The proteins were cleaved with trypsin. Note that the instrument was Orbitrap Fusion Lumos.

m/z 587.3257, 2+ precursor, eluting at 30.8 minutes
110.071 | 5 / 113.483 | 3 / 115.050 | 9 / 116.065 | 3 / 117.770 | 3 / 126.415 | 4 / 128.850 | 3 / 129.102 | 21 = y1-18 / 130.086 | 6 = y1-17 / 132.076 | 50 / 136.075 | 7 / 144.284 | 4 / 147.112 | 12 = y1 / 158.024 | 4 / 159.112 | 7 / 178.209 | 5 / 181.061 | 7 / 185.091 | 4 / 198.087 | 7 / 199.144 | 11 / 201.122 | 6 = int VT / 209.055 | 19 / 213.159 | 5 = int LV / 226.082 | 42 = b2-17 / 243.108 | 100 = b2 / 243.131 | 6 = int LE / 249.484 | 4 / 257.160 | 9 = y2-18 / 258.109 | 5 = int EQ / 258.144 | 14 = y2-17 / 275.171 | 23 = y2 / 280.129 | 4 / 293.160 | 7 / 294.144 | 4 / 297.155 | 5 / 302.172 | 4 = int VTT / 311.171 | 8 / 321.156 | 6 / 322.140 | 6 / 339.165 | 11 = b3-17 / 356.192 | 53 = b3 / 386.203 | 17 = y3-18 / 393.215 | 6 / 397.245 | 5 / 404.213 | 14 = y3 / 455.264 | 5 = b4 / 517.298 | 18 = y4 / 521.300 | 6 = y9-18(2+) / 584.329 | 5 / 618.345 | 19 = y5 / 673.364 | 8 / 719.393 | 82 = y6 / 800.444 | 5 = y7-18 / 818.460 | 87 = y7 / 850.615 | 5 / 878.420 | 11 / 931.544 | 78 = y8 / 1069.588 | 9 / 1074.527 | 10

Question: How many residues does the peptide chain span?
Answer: 10 residues.

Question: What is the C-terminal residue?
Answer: Lysine (K)

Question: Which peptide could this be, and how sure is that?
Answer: NQLVTTLEQK
Estimated probability: 99%

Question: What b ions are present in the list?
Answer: b2, b3 and b4.

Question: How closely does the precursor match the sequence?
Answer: The m/z calculates to 587.3273, so the error is -2.8 ppm.

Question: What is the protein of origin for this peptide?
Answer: Protein-L-isoaspartate O-methyltransferase (pcm, A5FEA5), residues 12 to 21.